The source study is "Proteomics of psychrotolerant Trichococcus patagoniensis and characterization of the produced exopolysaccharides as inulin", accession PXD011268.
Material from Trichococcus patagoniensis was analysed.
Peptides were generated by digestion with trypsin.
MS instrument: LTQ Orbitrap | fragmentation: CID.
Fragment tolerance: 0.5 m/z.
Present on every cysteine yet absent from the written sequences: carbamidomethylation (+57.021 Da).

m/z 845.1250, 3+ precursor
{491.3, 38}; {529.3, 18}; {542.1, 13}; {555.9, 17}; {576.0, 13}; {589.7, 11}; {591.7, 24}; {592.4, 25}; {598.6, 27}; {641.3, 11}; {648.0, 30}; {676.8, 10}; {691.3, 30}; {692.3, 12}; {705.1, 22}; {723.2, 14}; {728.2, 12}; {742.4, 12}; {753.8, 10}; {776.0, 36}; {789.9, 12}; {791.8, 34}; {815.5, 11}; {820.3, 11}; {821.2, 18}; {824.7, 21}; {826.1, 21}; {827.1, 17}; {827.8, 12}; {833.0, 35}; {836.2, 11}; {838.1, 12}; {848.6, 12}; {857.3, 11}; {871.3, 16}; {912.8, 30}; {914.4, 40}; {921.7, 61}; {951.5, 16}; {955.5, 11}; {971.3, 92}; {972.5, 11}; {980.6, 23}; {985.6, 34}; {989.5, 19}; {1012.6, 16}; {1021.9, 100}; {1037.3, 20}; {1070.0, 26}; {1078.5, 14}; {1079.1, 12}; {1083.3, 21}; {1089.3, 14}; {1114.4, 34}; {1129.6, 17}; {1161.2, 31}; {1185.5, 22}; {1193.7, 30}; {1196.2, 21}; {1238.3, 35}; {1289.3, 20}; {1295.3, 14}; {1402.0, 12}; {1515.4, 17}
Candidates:
- LTEVLGDKVQIVGDDLFVTNTEK [0.99]
Formula: C112H185N27O39
Calculated mass: 2532.3323 Da
Explained intensity: 36%
Backbone bonds with an ion: 12 of 22
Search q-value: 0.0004
Species: Trichococcus patagoniensis
Neutral mass: 2532.353 Da
Order not shown by the fragments: L1-L5, K8-V9, Q10-G13, E22-K23
Interpreted peaks:
{491.3, 38} = y4; {529.3, 18} = n/a; {542.1, 13} = n/a; {555.9, 17} = n/a; {576.0, 13} = n/a; {589.7, 11} = n/a; {591.7, 24} = n/a; {592.4, 25} = y5; {598.6, 27} = n/a; {641.3, 11} = y17+++; {648.0, 30} = n/a; {676.8, 10} = b13++; {691.3, 30} = y6; {692.3, 12} = y6 isotope; {705.1, 22} = n/a; {723.2, 14} = n/a; {728.2, 12} = b7; {742.4, 12} = n/a; {753.8, 10} = n/a; {776.0, 36} = n/a; {789.9, 12} = y14++; {791.8, 34} = b15++; {815.5, 11} = n/a; {820.3, 11} = n/a; {821.2, 18} = n/a; {824.7, 21} = n/a; {826.1, 21} = n/a; {827.1, 17} = n/a; {827.8, 12} = n/a; {833.0, 35} = n/a; {836.2, 11} = n/a; {838.1, 12} = n/a; {848.6, 12} = b16++; {857.3, 11} = n/a; {871.3, 16} = n/a; {912.8, 30} = n/a; {914.4, 40} = n/a; {921.7, 61} = b17++; {951.5, 16} = y8; {955.5, 11} = b9; {971.3, 92} = b18++; {972.5, 11} = n/a; {980.6, 23} = n/a; {985.6, 34} = n/a; {989.5, 19} = y18++; {1012.6, 16} = n/a; {1021.9, 100} = b19++; {1037.3, 20} = n/a; {1070.0, 26} = n/a; {1078.5, 14} = n/a; {1079.1, 12} = b20++; {1083.3, 21} = n/a; {1089.3, 14} = n/a; {1114.4, 34} = n/a; {1129.6, 17} = b21++; {1161.2, 31} = n/a; {1185.5, 22} = n/a; {1193.7, 30} = n/a; {1196.2, 21} = n/a; {1238.3, 35} = n/a; {1289.3, 20} = n/a; {1295.3, 14} = n/a; {1402.0, 12} = n/a; {1515.4, 17} = n/a